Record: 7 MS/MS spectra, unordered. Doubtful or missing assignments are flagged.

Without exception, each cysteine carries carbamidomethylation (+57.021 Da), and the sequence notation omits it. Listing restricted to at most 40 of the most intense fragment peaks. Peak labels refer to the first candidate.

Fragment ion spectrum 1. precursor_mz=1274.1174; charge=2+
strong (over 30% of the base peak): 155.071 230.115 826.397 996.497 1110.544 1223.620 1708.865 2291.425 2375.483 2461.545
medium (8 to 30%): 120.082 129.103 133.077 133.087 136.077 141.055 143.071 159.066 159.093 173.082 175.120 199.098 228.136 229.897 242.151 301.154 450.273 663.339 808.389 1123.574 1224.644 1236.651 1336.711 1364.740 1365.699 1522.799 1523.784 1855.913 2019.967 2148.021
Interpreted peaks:
1708.865,y(14)+
996.497,y(8)+
1110.544,y(9)+
1223.620,y(10)+
230.115,b(2)+
1336.711,y(11)+
136.077,immonium Y
301.154,b(3)+
1522.799,y(12)+
1855.913,y(15)+
175.120,y(1)+
120.082,immonium F
159.093,immonium W
2148.021,y(17)+
228.136,LN internal
Candidate: TQAVEYFGEWILNPTNYAFQR, probability 99%
Chemical formula: C119H167N29O34; Precursor mass error: -1.1 ppm; Share of listed intensity explained: 41%; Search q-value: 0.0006; Protein's organism: Homo sapiens; Precursor neutral mass: 2546.220 Da; Order not shown by the fragments: T1-Q2, E5-Y6, G8-E9, P14-Q20

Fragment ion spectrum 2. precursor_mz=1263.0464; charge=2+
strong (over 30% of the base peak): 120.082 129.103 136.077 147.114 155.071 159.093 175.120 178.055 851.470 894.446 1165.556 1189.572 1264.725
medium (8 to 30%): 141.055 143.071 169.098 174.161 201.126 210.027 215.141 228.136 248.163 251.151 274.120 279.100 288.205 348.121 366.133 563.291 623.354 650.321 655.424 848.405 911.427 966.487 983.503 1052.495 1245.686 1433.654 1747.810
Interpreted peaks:
894.446,y(7)+
159.093,immonium W
129.103,y(1)-H2O+
120.082,immonium F
147.114,y(1)+
1189.572,y(10)+
563.291,y(4)+
248.163,y(2)+
650.321,y(5)+
1747.810,y(14)+
1433.654,y(12)+
Candidate: FGDEDLTWQDEHSAPFSWETK, probability 90%
Chemical formula: C114H153N27O39; Precursor mass error: -1.4 ppm; Share of listed intensity explained: 33%; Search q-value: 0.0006; Protein's organism: Homo sapiens; Precursor neutral mass: 2524.078 Da; Order not shown by the fragments: F1-T7, W8-Q9, D10-E11, H12-A14, P15-F16, W18-E19

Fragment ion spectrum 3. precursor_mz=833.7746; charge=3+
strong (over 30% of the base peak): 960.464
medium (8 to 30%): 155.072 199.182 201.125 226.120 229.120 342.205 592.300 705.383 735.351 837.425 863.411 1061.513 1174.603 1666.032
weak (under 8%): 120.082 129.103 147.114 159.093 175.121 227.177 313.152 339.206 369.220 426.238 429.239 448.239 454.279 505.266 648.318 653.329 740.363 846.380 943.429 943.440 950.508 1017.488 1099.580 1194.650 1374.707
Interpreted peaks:
960.464,y(8)+
1061.513,y(9)+
735.351,y(6)+
342.205,b(3)+
1174.603,y(10)+
226.120,PQ internal
229.120,b(2)+
201.125,a(2)+
199.182,II-CO internal
863.411,y(7)+
175.121,y(1)+
339.206,PQL internal
426.238,ISPQ internal
448.239,y(3)+
227.177,II internal
313.152,SPQ internal
1374.707,y(12)+
846.380,y(7)-NH3+
429.239,DIIS internal
648.318,y(5)+
943.429,y(8)-NH3+
1194.650,b(12)-H2O+
Candidate: LDIISPQLSSASLLTPQSAECLR, probability 99%
Chemical formula: C107H183N29O37S; Precursor mass error: -1.2 ppm; Share of listed intensity explained: 69%; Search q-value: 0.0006; Protein's organism: Homo sapiens; Precursor neutral mass: 2498.302 Da; Order not shown by the fragments: L1-D2, I4-A11, S12-L13, A19-E20, C21-L22

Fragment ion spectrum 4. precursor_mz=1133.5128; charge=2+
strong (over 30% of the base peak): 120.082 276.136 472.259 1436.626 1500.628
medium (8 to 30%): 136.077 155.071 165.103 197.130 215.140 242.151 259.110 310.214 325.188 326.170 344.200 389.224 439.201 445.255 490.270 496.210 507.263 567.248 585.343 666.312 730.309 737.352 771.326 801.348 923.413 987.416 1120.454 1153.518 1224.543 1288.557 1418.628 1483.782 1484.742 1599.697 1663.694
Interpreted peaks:
276.136,b(2)+
1436.626,y(14)-CH4SO+
1500.628,y(14)+
120.082,immonium F
472.259,b(4)-H2O+
1599.697,y(15)-CH4SO+
136.077,immonium Y
987.416,y(9)+
215.140,LT internal
730.309,y(6)+
923.413,y(9)-CH4SO+
737.352,y(7)-CH4SO+
389.224,b(3)+
567.248,y(5)+
666.312,y(6)-CH4SO+
1663.694,y(15)+
801.348,y(7)+
496.210,y(4)+
1224.543,y(12)-CH4SO+
490.270,b(4)+
585.343,b(5)-H2O+
259.110,b(2)-NH3+
1288.557,y(12)+
242.151,QL internal
197.130,LT-H2O internal
Candidate: FQLTLYPDATEGEAYADM[+15.9949]SK, probability 99%
Chemical formula: C100H148N22O36S; Precursor mass error: -1.6 ppm; Share of listed intensity explained: 77%; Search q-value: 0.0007; Protein's organism: Homo sapiens; Precursor neutral mass: 2265.011 Da; Order not shown by the fragments: F1-Q2, P7-D8, A9-E11, G12-E13, D17-K20

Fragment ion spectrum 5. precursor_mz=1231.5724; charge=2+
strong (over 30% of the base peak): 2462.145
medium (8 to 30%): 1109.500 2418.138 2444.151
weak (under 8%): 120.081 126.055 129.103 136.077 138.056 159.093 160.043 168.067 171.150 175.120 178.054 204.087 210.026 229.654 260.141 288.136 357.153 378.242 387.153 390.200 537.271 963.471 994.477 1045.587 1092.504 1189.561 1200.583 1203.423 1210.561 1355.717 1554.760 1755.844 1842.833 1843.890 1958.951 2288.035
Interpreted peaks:
2462.145,precursor+
1189.561,y(10)+
175.120,y(1)+
963.471,y(8)+
1958.951,y(16)+
159.093,immonium W
288.136,b(2)+
136.077,immonium Y
1092.504,y(9)+
260.141,a(2)+
2288.035,b(19)+
Candidate: TWSEVSYTYRPETQGQSWTR, probability 90%
Chemical formula: C109H156N30O36; Precursor mass error: +0.2 ppm; Share of listed intensity explained: 59%; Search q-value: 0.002; Protein's organism: Homo sapiens; Precursor neutral mass: 2461.130 Da; Order not shown by the fragments: T1-W2, S3-E4, V5-R10, T13-T19

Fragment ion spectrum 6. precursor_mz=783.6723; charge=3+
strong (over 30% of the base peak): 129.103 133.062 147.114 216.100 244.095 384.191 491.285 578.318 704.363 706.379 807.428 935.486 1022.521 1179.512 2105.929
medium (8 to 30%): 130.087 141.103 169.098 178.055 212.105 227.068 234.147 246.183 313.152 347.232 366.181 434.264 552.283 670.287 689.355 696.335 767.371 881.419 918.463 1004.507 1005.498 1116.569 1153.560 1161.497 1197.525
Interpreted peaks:
147.114,y(1)+
216.100,a(2)+
704.363,y(8)+
244.095,b(2)+
129.103,y(1)-H2O+
2105.929,y(22)+
1005.498,y(11)+
234.147,y(2)+
130.087,y(1)-NH3+
227.068,b(2)-NH3+
Candidate: DQGDGEDSRSPEAATEGGAGEVSK, probability 60%
Precursor neutral mass: 2347.995 Da

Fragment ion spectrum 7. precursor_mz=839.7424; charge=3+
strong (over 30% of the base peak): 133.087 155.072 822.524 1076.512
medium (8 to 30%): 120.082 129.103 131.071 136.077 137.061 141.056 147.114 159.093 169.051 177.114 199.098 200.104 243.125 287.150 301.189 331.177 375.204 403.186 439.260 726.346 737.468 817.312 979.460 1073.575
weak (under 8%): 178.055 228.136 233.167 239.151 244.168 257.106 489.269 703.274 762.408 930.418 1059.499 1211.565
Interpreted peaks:
1076.512,y(10)+
147.114,y(1)+
129.103,y(1)-H2O+
726.346,b(7)+
979.460,y(9)+
200.104,b(2)+
439.260,DPIL internal
489.269,y(4)+
762.408,y(7)+
1211.565,b(12)-H2O+
Candidate: AQNSDPILDTSSLVPGCSSVDNIK, probability 90%
Chemical formula: C104H173N29O41S; Precursor mass error: -0.4 ppm; Share of listed intensity explained: 29%; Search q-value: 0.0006; Protein's organism: Homo sapiens; Precursor neutral mass: 2516.205 Da; Order not shown by the fragments: A1-Q2, N3-I7, L8-V14, G16-C17, S18-V20, D21-I23

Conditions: The sample was prepared from Homo sapiens. Proximity-labelling proteomics to find proteins interacting with the Kv1.3 potassium channel in Jurkat T cells. TurboID was fused to the N or C terminus of Kv1.3, or to a C-terminal fusion lacking the PDZ-binding motif, and stably expressed. Biotinylated proteins (streptavidin pull-down) and whole-cell proteomes were compared with untransduced control cells (n=3 per group). Cells labelled with 200 µM biotin for 1 h, lysed in 8 M urea; streptavidin affinity purification or bulk lysate; trypsin/LysC digestion, HLB desalting; Evosep LC (30 samples/day), Q Exactive Plus, label-free DDA. Digestion was done with trypsin. The software merged each recognised isotope cluster into one peak at charge 1.